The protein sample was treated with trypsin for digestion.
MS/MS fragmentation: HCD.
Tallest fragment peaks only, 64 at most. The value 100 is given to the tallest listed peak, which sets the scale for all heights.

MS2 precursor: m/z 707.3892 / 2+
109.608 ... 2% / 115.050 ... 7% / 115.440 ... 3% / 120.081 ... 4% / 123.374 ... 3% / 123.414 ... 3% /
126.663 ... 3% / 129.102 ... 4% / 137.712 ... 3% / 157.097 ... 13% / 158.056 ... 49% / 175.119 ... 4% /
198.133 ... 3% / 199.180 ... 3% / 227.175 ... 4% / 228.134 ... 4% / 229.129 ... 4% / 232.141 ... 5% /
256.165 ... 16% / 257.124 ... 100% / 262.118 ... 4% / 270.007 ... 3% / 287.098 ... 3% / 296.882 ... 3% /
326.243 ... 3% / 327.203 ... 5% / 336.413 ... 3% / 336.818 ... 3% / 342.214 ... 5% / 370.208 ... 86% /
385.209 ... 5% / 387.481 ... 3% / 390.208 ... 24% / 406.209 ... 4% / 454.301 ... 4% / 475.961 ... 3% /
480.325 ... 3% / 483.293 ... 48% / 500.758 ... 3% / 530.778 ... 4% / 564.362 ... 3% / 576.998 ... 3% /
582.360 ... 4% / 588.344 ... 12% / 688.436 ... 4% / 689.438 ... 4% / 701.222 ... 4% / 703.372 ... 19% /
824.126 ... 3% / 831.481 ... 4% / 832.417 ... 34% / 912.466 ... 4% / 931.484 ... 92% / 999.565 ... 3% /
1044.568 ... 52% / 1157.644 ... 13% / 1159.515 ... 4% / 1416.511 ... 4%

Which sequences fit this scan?
(+43.01)-NVLIVEDVVGTGR
Conf.: almost certain, 99%

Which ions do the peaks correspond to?
175.119 → y1
232.141 → y2
390.208 → y4
588.344 → y6
703.372 → y7
832.417 → y8
931.484 → y9
1044.568 → y10
1157.644 → y11
158.056 → b1
257.124 → b2
370.208 → b3
483.293 → b4
582.360 → b5
229.129 → a2
342.214 → a3
129.102 → int. VG-CO
157.097 → int. VG
199.180 → int. LI-CO
227.175 → int. LI
256.165 → int. VVG
326.243 → int. VLI

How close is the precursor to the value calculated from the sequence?
Computed m/z 707.3884, giving +1.1 ppm error.

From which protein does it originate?
Phosphoribosyltransferase domain-containing protein 1 (PRTFDC1, Q9NRG1), residues 136 to 148.

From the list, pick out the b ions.
b1, b2, b3, b4 and b5.

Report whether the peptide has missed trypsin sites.
None.